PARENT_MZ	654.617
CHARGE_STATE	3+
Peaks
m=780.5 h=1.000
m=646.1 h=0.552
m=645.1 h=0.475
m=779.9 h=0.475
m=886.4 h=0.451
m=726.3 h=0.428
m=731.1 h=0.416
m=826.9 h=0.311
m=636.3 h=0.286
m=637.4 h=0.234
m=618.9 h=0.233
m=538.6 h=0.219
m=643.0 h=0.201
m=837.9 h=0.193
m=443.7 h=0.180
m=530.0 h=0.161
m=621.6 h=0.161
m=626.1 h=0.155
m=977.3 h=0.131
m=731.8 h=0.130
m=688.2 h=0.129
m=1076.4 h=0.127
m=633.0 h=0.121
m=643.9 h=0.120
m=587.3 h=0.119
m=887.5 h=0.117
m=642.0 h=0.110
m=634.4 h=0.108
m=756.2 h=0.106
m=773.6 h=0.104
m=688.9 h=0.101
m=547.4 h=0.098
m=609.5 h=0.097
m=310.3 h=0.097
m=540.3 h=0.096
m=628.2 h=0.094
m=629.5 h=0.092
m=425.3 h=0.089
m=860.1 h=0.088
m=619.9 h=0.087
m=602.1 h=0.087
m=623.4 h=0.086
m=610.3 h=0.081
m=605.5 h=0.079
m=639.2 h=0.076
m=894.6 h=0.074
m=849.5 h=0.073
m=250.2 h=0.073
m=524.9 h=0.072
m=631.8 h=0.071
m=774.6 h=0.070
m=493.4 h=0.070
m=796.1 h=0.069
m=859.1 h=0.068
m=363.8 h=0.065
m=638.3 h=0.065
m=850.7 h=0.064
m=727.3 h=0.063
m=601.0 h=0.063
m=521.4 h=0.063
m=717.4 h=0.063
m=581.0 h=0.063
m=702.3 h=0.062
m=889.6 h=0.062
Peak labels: 310.3 -> y2 +YK, 726.3 -> y6, 363.8 -> y6(2+), 886.4 -> y7 +C[Carbamidomethyl], 443.7 -> y7(2+), 493.4 -> y8(2+) +V, 796.1 -> y13(2+), 860.1 -> y14(2+) +Q, 587.3 -> b5, 977.3 -> b8 +TC[Carbamidomethyl]E, 1076.4 -> b9 +V, 538.6 -> b9(2+), 618.9 -> b10(2+) +C[Carbamidomethyl], 826.9 -> b14(2+), 530.0 -> y4 or b9-18(2+), 688.2 -> b6 or y11(2+), 727.3 -> y6 13C, 887.5 -> y7 13C
Sequences that fit: {"NEQSQTC[Carbamidomethyl]EVC[Carbamidomethyl]PVGYYK": 0.99}
Molecular formula: C82H124N22O30S2
Calculated mass: 1960.8295 Da
Bond coverage: 7 of 15
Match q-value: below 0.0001
Protein: Signal peptide, CUB and EGF-like domain-containing protein 1 (CGI_10004590, K1PHT2)
Location: 658-673
Protein's organism: Magallana gigas
Observed mass: 1960.829 Da
Order not shown by the fragments: N1-E2, S4-Q5, T6-E8, P11-Y14, Y15-K16

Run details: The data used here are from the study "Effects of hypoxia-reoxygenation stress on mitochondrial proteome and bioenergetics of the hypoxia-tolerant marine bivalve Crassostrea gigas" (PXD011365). Taxon: Magallana gigas. Sample conditions: material: gill mitochondria; extract: phosphoprotein-enriched mitochondrial proteins. Peptides were produced with trypsin as the protease. Fragments were measured at unit resolution, so match them within 0.5 m/z.